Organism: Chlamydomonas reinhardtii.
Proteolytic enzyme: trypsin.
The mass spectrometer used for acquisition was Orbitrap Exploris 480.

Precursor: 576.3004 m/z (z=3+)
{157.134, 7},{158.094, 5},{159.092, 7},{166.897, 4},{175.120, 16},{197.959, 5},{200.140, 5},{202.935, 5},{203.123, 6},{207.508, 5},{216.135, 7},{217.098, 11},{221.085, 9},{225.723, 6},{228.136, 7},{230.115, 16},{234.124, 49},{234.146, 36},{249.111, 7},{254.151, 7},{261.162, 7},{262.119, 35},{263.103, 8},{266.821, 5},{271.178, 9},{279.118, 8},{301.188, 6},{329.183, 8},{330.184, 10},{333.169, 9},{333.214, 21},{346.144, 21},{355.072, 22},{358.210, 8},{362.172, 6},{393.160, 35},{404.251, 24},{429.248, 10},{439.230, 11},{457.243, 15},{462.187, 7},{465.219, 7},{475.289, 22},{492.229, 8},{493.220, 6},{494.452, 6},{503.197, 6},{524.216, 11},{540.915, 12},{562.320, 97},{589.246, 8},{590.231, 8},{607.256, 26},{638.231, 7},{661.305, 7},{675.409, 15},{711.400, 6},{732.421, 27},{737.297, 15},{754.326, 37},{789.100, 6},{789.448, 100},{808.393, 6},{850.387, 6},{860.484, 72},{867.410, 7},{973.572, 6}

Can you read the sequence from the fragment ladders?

Precursor at m/z 576.3004 and 3+, hence neutral mass 1725.879 Da.

y series, reading in from the C-terminus, initial value water plus a proton (19.018):
y2 234.146: +215.128 = a gap that fits K + S (order open)
y3 333.214: +99.068 = V
y4 404.251: +71.037 = A
y5 475.289: +71.038 = A
y6 562.320: +87.031 = S
y7 675.409: +113.089 = L/I
y8 732.421: +57.012 = G
y9 789.448: +57.027 = G
y10 860.484: +71.036 = A
y11 973.572: +113.088 = L/I
Mass difference, last y ion to MH+: 753.31 = residues not identified by this step

Beginning at a proton (1.007), read the b ions from the N-terminus:
b2 262.119: +261.112 = a gap that fits F + N (order open)
b3 393.160: +131.041 = M
b4 492.229: +99.069 = V
b5 607.256: +115.027 = D
b6 754.326: +147.070 = F
b7 867.410: +113.084 = L/I

Partial sequence: (261.112 Da)MVDFLAGGLSAAV(215.128 Da). I and L are not distinguished.

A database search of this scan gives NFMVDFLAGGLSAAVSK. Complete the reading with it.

The gap of 261.112 is NF, calculated 261.111.
The gap of 215.128 is SK, calculated 215.127.
Total: 1725.876 Da calculated, 1725.879 Da from the precursor.

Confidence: very strong, 99%
Peak labels: 216.135 y2-H2O+; 228.136 internal GGL; 230.115 internal SAA; 234.124 a2+; 234.146 y2+; 261.162 internal FL; 262.119 b2+; 263.103 internal DF; 279.118 internal FM; 329.183 internal GLSA; 333.214 y3+; 346.144 internal MVD; 362.172 internal VDF; 393.160 b3+; 404.251 y4+; 475.289 y5+; 492.229 b4+; 562.320 y6+; 589.246 b5-H2O+; 590.231 b5-NH3+; 607.256 b5+; 675.409 y7+; 732.421 y8+; 737.297 b6-NH3+; 754.326 b6+; 789.448 y9+; 850.387 b7-NH3+; 860.484 y10+; 867.410 b7+; 973.572 y11+